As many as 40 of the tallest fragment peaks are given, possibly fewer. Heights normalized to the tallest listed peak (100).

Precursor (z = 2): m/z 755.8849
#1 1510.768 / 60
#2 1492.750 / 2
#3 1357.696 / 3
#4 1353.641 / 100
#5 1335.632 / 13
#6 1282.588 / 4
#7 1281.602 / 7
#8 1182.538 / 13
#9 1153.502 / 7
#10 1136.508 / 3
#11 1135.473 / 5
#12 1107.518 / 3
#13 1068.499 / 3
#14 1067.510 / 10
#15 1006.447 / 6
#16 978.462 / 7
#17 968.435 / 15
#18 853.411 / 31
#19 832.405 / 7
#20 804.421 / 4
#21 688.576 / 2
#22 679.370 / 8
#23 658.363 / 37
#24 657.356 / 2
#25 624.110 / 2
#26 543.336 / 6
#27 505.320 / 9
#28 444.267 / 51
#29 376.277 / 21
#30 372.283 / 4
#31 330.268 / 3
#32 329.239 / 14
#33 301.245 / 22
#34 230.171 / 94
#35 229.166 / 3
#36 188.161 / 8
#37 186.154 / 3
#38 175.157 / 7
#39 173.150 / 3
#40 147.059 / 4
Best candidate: (tmt)-VDVDC(pam)C(pam)EK(tmt) (99%)
Modifications: a TMT 6/10/11-plex tag on the N-terminus, propionamide on C5, propionamide on C6 and a TMT 6/10/11-plex tag on K8
Formula: C57[13C]8H109N13[15N]2O21S2
Calculated monoisotopic mass: 1509.7573 Da
Error: -1.4 ppm
Intensity explained: 68%
Bonds covered: 7 of 7
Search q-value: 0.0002
Species: Mus musculus
Identified fragments: {"tag ion": 230.17, "a_1+": 301.25, "b_1+": 329.24, "y_1+": 376.28, "b_2+": 444.27, "y_2+": 505.32, "b_3+": 543.34, "b_4+": 658.36, "y_3+": 679.37, "b_5+": 832.41, "y_4+": 853.41, "y_5+": 968.44, "a_6+": 978.46, "b_6+": 1006.45, "y_6+": 1067.51, "y_7+": 1182.54, "prec+": 1510.77}

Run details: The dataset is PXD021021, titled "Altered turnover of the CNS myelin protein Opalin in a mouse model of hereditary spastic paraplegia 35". The biological source of the sample is Mus musculus. Digested with trypsin. The data come from LTQ Orbitrap Velos. Where isotope peaks gave a fragment's charge, it was converted to its singly charged m/z.